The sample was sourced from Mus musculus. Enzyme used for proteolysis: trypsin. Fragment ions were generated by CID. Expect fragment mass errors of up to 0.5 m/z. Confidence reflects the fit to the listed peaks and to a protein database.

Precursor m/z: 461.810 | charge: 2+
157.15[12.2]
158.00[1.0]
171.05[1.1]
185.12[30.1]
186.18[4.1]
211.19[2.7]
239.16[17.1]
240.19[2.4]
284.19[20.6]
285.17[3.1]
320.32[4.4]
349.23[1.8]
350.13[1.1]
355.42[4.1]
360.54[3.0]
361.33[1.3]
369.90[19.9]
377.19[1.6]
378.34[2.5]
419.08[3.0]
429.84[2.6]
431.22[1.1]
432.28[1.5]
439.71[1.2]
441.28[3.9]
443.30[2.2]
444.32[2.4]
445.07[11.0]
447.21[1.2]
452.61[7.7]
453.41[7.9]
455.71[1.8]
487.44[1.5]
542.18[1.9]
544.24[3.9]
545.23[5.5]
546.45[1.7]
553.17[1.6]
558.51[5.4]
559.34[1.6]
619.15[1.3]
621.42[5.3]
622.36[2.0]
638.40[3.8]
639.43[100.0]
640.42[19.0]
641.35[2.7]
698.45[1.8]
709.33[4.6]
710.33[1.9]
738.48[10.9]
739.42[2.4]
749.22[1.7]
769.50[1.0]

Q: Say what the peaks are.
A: y4 (441.28), y6 (639.43), y6(2+) (320.32), y7 (738.48), y7(2+) (369.90), b2 (185.12), b3 (284.19), y6-18 (621.42), a2 (157.15), y6 iso1 (640.42), y7 iso1 (739.42)

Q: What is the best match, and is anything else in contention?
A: ALVPTPGK(+6)K(+6) (prob. 98%)

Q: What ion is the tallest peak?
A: m/z: 639.43 | Ion: y6 | Description: the last 6 residues (PTPGKK), charge 1+

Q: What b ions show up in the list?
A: b2 and b3.

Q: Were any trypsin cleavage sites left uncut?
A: No missed sites.

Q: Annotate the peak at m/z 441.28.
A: m/z 441.28 is y4: the last 4 residues (PGKK), charge 1+.